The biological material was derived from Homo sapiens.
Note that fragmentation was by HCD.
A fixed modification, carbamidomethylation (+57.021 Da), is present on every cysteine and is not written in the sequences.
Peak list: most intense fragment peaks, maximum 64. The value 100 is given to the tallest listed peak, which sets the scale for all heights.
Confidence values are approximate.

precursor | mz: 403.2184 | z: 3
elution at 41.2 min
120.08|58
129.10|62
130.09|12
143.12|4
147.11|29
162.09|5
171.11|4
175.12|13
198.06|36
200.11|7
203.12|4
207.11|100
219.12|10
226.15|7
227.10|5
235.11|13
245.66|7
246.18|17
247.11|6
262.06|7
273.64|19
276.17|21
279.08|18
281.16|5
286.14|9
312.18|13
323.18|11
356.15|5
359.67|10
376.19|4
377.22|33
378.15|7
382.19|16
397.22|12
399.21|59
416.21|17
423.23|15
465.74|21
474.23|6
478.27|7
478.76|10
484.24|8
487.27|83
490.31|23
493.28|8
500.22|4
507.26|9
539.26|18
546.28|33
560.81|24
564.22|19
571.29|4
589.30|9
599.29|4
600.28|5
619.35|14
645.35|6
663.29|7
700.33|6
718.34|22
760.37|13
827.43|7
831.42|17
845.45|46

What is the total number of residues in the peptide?
10 residues long.

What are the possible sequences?
SFKPEELMVK
ID confidence: near certain, 99%

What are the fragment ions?
120.08 imm. F, 129.10 y1-H2O, 130.09 y1-NH3, 147.11 y1, 207.11 a2, 226.15 int KP, 227.10 int PE, 235.11 b2, 245.66 y4 2+, 246.18 y2, 276.17 int FK, 356.15 int PEE, 359.67 b6 2+, 377.22 y3, 397.22 p-H2O 3+, 423.23 y7 2+, 478.27 y8-H2O 2+, 478.76 y8-NH3 2+, 484.24 int KPEE, 487.27 y8 2+, 490.31 y4, 560.81 y9 2+, 571.29 b5-H2O, 589.30 b5, 619.35 y5, 700.33 b6-H2O, 718.34 b6, 827.43 y7-H2O, 831.42 b7, 845.45 y7
Probable second peptide in the scan: MM[Oxidation]VADVFSHR, charge 3, m/z 403.52; its peaks: 175.12 y1, 279.08 b2, 312.18 y2, 378.15 b3, 399.21 y3, 546.28 y4, 564.22 b5, 645.35 y5, 663.29 b6, 760.37 y6